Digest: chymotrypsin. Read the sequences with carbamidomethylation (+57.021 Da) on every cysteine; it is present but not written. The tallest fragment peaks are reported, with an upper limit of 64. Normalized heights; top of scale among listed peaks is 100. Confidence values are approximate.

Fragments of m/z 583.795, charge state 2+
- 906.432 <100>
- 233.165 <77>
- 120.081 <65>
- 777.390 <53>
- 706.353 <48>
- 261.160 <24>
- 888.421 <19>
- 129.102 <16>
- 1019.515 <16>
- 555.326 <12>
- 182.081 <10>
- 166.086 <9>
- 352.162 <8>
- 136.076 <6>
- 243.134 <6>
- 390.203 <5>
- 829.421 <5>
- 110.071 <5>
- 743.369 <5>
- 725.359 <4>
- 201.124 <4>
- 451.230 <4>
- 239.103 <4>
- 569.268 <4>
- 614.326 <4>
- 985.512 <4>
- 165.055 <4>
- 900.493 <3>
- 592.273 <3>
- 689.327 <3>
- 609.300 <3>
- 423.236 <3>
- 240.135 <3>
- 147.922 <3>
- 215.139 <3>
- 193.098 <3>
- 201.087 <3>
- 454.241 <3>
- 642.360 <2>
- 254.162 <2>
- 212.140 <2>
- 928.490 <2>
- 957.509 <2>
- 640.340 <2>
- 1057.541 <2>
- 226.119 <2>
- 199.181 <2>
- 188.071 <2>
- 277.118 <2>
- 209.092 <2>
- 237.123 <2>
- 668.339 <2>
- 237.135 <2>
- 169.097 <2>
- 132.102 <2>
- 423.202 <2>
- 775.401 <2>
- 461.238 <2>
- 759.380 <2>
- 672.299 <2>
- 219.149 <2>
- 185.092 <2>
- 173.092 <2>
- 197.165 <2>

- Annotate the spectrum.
  182.081 → y1 +Y
239.103 → y2 +G
609.300 → y5 +RDV
706.353 → y6 +P
777.390 → y7 +A
906.432 → y8 +E
1019.515 → y9 +L
261.160 → b2 +FL
390.203 → b3 +E
461.238 → b4 +A
829.421 → b7 +PRD
928.490 → b8 +V
985.512 → b9 +G
592.273 → y5-NH3
689.327 → y6-NH3
759.380 → y7-H2O
888.421 → y8-H2O
233.165 → a2
900.493 → a8
169.097 → AP internal
173.092 → EA-CO internal
201.087 → EA internal
215.139 → LE-CO internal
243.134 → LE internal
254.162 → PR internal
454.241 → EAPR internal
120.081 → imm F
136.076 → imm Y

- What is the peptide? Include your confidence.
  FLEAPRDVGY
Confidence in the match: secure, 99%

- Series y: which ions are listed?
  y1, y2, y5, y6, y7, y8 and y9.

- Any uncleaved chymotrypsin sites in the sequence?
  2: after F1 and L2.